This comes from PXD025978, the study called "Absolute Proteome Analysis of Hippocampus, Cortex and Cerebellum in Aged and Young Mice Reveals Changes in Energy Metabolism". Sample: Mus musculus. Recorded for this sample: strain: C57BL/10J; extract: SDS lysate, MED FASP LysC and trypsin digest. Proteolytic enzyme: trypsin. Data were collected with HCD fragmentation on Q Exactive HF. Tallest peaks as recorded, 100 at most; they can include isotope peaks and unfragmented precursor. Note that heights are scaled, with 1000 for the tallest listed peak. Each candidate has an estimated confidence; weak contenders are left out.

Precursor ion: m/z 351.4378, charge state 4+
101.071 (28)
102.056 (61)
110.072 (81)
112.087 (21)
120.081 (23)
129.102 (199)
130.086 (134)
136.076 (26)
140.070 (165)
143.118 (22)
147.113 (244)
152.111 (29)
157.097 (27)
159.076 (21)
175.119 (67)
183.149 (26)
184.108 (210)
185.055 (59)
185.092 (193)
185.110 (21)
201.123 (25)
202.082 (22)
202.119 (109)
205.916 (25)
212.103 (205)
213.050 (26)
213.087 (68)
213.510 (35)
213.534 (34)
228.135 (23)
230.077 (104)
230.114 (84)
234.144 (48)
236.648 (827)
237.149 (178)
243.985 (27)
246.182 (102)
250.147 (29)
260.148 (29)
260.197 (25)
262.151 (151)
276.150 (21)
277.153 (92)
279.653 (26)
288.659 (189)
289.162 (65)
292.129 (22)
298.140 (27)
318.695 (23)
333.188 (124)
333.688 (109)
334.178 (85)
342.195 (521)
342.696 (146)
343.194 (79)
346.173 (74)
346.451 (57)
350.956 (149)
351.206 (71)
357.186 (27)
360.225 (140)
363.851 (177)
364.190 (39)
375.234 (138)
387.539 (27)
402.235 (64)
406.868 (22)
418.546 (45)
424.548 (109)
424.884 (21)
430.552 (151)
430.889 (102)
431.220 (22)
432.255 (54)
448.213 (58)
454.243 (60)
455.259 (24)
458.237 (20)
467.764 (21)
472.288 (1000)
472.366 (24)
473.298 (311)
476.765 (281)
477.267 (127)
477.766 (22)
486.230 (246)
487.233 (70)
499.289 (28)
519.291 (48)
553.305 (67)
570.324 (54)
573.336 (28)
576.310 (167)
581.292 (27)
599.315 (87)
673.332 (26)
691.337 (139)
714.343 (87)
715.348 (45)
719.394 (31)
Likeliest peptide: IERAELDGSERK - near certain
Formula: C57H99N19O22
Mass error: +0.6 ppm
Order not fixed by the main ion series: R3-E5
Peaks accounted for: 147.113 (y1); 152.111 (y2++); 432.255 (y3); 519.291 (y4); 260.148 (y4++); 576.310 (y5); 288.659 (y5++); 691.337 (y6); 346.173 (y6++); 387.539 (y10+++); 430.552 (y11+++); 599.315 (b5); 129.102 (y1-H2O); 130.086 (y1-NH3); 279.653 (y5-H2O++); 673.332 (y6-H2O); 102.056 (Imm-E); 112.087 (Imm-R-NH3); 289.162 (y5++ iso1); 430.889 (y11+++ iso1); 431.220 (y11+++ iso2)